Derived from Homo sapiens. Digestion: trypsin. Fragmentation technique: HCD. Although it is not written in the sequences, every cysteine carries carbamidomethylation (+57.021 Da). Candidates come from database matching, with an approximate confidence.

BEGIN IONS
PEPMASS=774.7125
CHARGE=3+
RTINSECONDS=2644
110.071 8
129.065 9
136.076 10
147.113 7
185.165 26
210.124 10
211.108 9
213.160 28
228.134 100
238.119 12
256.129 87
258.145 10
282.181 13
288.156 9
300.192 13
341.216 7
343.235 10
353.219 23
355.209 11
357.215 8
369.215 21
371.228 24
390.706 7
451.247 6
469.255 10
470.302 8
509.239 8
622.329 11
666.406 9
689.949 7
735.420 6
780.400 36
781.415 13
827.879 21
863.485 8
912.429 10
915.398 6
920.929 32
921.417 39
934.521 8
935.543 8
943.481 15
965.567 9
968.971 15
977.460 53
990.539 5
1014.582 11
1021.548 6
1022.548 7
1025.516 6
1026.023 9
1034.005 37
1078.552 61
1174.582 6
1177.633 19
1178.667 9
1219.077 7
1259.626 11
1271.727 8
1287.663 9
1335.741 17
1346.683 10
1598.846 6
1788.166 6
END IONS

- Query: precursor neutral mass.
  2321.116 Da, the result of (m/z minus 1.00728) times 3.

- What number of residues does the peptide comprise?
  A total of 20 residues.

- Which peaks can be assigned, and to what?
  - y1, 147.113
- y3, 355.209
- y4, 469.255
- y7, 780.400
- y7^2+, 390.706
- y8, 943.481
- y11, 1259.626
- y15^2+, 827.879
- y16^2+, 920.929
- y17^2+, 977.460
- y18^2+, 1034.005
- b2, 256.129
- b3, 369.215
- b2-18, 238.119
- a1, 129.065
- a2, 228.134
- a3, 341.216
- internal VI-28, 185.165
- internal VI, 213.160
- Imm-H, 110.071
- Imm-Y, 136.076

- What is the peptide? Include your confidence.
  {"[Acetyl]-NVIIWGNHSSTQYPDVNHAK": "99%"}

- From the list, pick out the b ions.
  b2 and b3.